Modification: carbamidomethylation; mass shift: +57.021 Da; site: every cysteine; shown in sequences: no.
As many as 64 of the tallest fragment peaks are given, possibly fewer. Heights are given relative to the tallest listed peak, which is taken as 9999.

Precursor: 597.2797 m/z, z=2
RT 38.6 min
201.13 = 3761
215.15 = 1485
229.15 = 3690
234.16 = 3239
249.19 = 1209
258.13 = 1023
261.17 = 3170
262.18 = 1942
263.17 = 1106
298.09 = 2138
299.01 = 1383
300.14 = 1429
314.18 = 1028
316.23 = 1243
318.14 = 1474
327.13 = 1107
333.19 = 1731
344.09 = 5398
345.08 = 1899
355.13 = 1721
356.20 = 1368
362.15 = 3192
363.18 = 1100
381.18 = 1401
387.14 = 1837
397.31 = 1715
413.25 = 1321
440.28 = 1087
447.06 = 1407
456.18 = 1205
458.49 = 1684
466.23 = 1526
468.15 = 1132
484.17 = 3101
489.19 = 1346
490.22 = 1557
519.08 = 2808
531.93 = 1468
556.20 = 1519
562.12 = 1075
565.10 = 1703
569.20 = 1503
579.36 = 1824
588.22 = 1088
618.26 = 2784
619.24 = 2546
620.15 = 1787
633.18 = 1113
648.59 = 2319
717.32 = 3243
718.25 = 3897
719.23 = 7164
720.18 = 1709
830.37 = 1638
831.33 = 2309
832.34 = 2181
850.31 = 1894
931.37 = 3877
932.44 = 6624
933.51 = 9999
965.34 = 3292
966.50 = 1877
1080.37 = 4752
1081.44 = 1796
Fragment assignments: y(2) +SK = 234.16 | y(3) +V = 333.19 | y(4) +W = 519.08 | y(6) +AE = 719.23 | y(7) +M = 850.31 | y(8) +D = 965.34 | y(9) +D = 1080.37 | b(2) +LD = 229.15 | b(3) +D = 344.09 | a(2) = 201.13 | a(4) = 447.06 | p-H2O++ = 588.22 | y(6) 13C = 720.18 | y(8) 13C = 966.50 | y(9) 13C = 1081.44
Proposed peptide: LDDMAEWVSK
Est. probability: 99%
Formula: C52H80N12O18S | Calculated monoisotopic mass: 1192.5434 Da | Precursor error: +1.2 ppm | Share of listed intensity explained: 31% | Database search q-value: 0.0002 | Species: Bacillus subtilis | Stretches of unproven order: A5-E6, S9-K10

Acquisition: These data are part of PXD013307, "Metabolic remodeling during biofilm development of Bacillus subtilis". The sample is from Bacillus subtilis subsp. subtilis NCIB 3610 = ATCC 6051 = DSM 10. The proteins had been digested by trypsin. For these spectra the fragmentation method was HCD. The fragment scans are low resolution (about ±0.5 m/z).